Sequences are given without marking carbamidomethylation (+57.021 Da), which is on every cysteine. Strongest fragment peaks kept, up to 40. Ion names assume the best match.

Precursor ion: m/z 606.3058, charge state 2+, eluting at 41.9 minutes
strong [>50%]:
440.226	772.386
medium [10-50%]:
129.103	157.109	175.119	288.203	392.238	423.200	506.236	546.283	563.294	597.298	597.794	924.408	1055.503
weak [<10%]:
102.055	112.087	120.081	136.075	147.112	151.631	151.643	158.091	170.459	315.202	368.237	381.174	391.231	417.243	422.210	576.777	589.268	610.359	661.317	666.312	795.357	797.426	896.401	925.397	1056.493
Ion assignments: 772.39 (y6), 440.23 (b4), 288.20 (y2), 597.79 (p-NH3^2+), 175.12 (y1), 924.41 (b8), 597.30 (p-H2O^2+), 1055.50 (y9), 423.20 (b4-NH3), 157.11 (y1-H2O), 546.28 (y4), 795.36 (b7), 158.09 (y1-NH3), 112.09 (imm. R-NH3), 417.24 (y3), 102.06 (imm. E), 381.17 (int(PADP)), 422.21 (b4-H2O)
Best candidate: RPADPEEELR
Assignment confidence: 99%
Modifications: none | Precursor mass error: +2.3 ppm | Intensity explained: 72% | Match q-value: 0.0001 | Observed mass: 1210.597 Da | Residues whose order the peaks leave open: P2-D4, P5-E6

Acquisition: Proteolysis was carried out with trypsin. Instrument | Q Exactive.